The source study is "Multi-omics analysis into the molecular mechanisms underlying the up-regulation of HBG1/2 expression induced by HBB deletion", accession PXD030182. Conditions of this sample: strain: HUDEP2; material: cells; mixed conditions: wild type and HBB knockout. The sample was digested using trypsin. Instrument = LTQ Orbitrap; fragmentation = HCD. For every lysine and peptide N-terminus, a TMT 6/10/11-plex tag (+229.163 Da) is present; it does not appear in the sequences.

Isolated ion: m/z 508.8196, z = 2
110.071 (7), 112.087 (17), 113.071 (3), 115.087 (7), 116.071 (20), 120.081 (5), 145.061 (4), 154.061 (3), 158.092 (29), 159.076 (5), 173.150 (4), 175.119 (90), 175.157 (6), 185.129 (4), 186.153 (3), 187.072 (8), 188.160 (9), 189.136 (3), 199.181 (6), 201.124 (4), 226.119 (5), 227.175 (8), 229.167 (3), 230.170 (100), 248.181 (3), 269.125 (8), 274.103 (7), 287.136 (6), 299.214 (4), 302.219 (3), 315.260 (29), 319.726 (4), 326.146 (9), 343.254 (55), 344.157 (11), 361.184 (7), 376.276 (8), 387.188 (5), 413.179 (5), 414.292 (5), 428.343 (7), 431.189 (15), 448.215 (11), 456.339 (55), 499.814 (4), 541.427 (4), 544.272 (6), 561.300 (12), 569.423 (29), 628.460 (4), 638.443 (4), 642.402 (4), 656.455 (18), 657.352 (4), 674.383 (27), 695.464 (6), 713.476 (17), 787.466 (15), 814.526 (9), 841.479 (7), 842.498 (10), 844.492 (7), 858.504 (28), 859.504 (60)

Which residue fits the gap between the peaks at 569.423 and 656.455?
The gap equals 87.032 and corresponds to serine (S), which has a residue mass of 87.032.

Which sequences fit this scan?
LLLSGER
Chance of being right: 0.99

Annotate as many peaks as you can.
imm(R-NH3) (112.087), internal SG (145.061), y1-NH3 (158.092), internal GE-CO (159.076), y1 (175.119), internal GE (187.072), internal LL-CO (199.181), internal LS (201.124), internal LL (227.175), whole tag (230.170), internal SGE (274.103), y2-NH3 (287.136), a1 (315.260), b1 (343.254), y3-NH3 (344.157), y3 (361.184), internal LSGE (387.188), a2 (428.343), y4-NH3 (431.189), y4 (448.215), b2 (456.339), prec-H2O 2+ (499.814), a3 (541.427), y5-NH3 (544.272), y5 (561.300), b3 (569.423), a4 (628.460), b4-H2O (638.443), b4 (656.455), y6-NH3 (657.352), y6 (674.383), b5-H2O (695.464), b5 (713.476)